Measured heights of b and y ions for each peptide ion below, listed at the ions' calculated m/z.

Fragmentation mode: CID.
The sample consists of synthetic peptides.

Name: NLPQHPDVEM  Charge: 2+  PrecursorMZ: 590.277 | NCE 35
228.134 [19] [b2],
279.101 [32] [y2],
325.187 [3] [b3],
364.158 [3] [y6²⁺],
378.169 [2] [y3],
401.696 [1] [b7²⁺],
451.230 [3] [b8²⁺],
453.246 [2] [b4],
476.713 [65] [y8²⁺],
493.196 [1] [y4],
515.751 [25] [b9²⁺],
533.255 [5] [y9²⁺],
727.308 [4] [y6],
802.384 [3] [b7],
901.453 [14] [b8],
952.419 [100] [y8],
1030.495 [12] [b9]

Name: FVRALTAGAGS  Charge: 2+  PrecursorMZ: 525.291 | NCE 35
163.071 [10] [y2],
234.108 [2] [y3],
247.144 [5] [b2],
291.130 [12] [y4],
344.711 [10] [b6²⁺],
362.167 [17] [y5],
403.245 [14] [b3],
408.740 [7] [b8²⁺],
444.259 [60] [b9²⁺],
451.756 [2] [y10²⁺],
463.215 [40] [y6],
472.769 [100] [b10²⁺],
474.282 [7] [b4],
576.299 [2] [y7],
587.366 [62] [b5],
647.336 [12] [y8],
688.414 [50] [b6],
759.451 [50] [b7],
803.437 [19] [y9],
816.473 [26] [b8],
887.510 [76] [b9],
944.531 [7] [b10]

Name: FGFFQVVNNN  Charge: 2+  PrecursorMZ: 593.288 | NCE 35
205.097 [2] [b2],
247.104 [9] [y2],
352.166 [5] [b3],
361.147 [58] [y3],
460.215 [53] [y4],
499.234 [24] [b4],
559.283 [34] [y5],
627.293 [28] [b5],
687.342 [23] [y6],
726.361 [59] [b6],
825.429 [100] [b7],
834.410 [3] [y7],
939.472 [11] [b8],
1038.500 [1] [y9],
1053.515 [12] [b9]

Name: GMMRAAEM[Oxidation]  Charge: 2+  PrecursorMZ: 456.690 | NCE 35
166.053 [51] [y1],
189.069 [16] [b2],
295.096 [33] [y2],
297.139 [1] [y5²⁺],
309.646 [2] [b6²⁺],
320.110 [4] [b3],
362.659 [19] [y6²⁺],
366.133 [16] [y3],
374.167 [10] [b7²⁺],
428.180 [10] [y7²⁺],
437.170 [19] [y4],
476.211 [18] [b4],
547.248 [19] [b5],
593.271 [24] [y5],
618.285 [84] [b6],
724.312 [66] [y6],
747.328 [100] [b7]

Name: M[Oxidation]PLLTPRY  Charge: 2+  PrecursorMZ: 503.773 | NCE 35
182.081 [2] [y1],
245.095 [24] [b2],
338.182 [1] [y2],
358.180 [32] [b3],
381.729 [2] [y6²⁺],
413.236 [7] [b7²⁺],
430.255 [11] [y7²⁺],
435.235 [41] [y3],
471.264 [100] [b4],
536.283 [74] [y4],
572.311 [8] [b5],
649.367 [63] [y5],
762.451 [35] [y6],
859.504 [6] [y7]